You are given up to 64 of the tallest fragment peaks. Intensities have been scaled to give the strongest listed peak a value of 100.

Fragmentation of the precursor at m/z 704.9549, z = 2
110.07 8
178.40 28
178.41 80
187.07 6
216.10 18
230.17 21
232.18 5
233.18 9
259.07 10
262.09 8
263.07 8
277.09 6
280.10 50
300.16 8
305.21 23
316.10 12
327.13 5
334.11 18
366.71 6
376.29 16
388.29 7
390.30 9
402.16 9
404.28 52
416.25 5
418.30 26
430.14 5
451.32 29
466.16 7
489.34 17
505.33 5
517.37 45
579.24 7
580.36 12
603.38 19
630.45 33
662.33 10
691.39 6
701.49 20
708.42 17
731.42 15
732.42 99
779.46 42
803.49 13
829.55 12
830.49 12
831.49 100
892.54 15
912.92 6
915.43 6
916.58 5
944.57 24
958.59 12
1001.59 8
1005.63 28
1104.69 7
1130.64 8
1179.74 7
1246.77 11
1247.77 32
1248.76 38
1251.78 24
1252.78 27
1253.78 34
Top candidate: (+304.21)-VLIAQEK(+304.21)
ID confidence: near certain, 99%
PTMs: a TMTpro tag on the N-terminus and a TMTpro tag on K7 | Chemical formula: C52[13C]14H115N11[15N]4O17 | Theoretical neutral mass: 1407.8946 Da | Mass error: +0.4 ppm | Bonds covered: 6 of 6 | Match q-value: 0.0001 | Source protein: DNA-directed RNA polymerase II subunit RPB2 (POLR2B, P30876) | Neutral mass: 1407.895 Da | Order not fixed by the main ion series: none
Peak assignments:
305.21  cleaved tag
376.29  a1
404.28  b1
451.32  y1
517.37  b2
580.36  y2
630.45  b3
691.39  y3-NH3
701.49  b4
708.42  y3
779.46  y4
829.55  b5
892.54  y5
958.59  b6
1005.63  y6

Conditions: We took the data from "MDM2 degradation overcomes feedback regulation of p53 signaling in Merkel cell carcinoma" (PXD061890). Organism(s): Homo sapiens. Proteins were subjected to digestion with trypsin. Note that the data were acquired on Orbitrap Fusion Lumos with HCD fragmentation.